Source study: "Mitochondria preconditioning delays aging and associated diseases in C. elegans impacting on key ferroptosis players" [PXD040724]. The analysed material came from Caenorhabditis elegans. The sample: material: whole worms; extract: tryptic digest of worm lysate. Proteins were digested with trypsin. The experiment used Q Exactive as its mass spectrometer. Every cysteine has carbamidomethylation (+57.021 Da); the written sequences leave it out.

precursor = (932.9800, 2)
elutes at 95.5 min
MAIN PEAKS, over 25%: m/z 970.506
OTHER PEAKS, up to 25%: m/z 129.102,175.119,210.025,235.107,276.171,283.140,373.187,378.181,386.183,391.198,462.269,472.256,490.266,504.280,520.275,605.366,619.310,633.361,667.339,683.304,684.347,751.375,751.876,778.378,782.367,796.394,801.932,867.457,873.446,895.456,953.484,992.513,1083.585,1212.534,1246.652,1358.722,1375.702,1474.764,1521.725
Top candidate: DFKVEYIPGGAAQNSLR
Posterior probability: 99%
Other contenders: none
Modified residues: none | Elemental formula: C83H129N23O26 | Calculated monoisotopic mass: 1863.9479 Da | Explained intensity: 81% | Bond coverage: 8 of 16 | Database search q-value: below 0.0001 | Protein match: Adenosine kinase (adk-1, Q93934) | Species: Caenorhabditis elegans | Residues the ladder does not order: D1-F2, G9-L16
Ion assignments:
175.119  y1
873.446  y9
970.506  y10
1083.585  y11
1246.652  y12
1375.702  y13
1474.764  y14
801.932  y15++
391.198  b3
490.266  b4
619.310  b5
782.367  b6
895.456  b7
992.513  b8
953.484  y10-NH3
373.187  b3-H2O
472.256  b4-H2O
235.107  a2
462.269  a4
867.457  a7
276.171  FK internal
283.140  PGGA internal
504.280  FKVE internal
520.275  KVEY internal